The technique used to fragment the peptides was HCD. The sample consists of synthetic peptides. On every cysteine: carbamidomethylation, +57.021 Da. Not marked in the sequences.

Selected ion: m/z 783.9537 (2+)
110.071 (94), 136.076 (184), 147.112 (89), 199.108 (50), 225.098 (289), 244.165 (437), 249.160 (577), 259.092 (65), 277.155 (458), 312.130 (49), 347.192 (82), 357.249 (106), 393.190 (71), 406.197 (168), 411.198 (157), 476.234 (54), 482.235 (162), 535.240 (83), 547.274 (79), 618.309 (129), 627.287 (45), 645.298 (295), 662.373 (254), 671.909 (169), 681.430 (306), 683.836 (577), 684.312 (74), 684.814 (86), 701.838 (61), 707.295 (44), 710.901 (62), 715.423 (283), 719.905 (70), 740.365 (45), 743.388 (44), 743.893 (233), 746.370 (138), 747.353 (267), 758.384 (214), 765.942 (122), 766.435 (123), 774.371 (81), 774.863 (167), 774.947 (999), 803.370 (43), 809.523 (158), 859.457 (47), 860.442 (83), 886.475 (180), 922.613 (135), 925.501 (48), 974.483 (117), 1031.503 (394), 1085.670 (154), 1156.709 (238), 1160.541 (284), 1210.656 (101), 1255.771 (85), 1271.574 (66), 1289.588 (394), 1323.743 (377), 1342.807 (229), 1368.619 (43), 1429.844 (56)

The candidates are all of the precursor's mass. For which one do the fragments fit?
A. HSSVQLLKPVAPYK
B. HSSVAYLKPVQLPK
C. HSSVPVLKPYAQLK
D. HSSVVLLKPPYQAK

Selected: B, HSSVAYLKPVQLPK. Per candidate, the matched b and y ions number 11 for A, 24 for B, 11 for C and 11 for D.

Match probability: 99%
Ions assigned: immonium H 110.07; immonium Y 136.08; y1 147.11; b2 225.10; y2 244.17; int. YL-CO 249.16; int. YL 277.16; b3 312.13; y3 357.25; b4-H2O 393.19; b4 411.20; b5 482.24; b6-H2O 627.29; b6 645.30; b12++ 662.37; y12++ 671.91; y6 681.43; b13++ 710.90; y13++ 715.42; b7-H2O 740.37; b7 758.38; prec-H2O++ 774.95; y7 809.52; b8 886.48; y8 922.61; y9 1085.67; y10 1156.71; b11 1210.66; y11 1255.77; b12 1323.74; y12 1342.81; y13 1429.84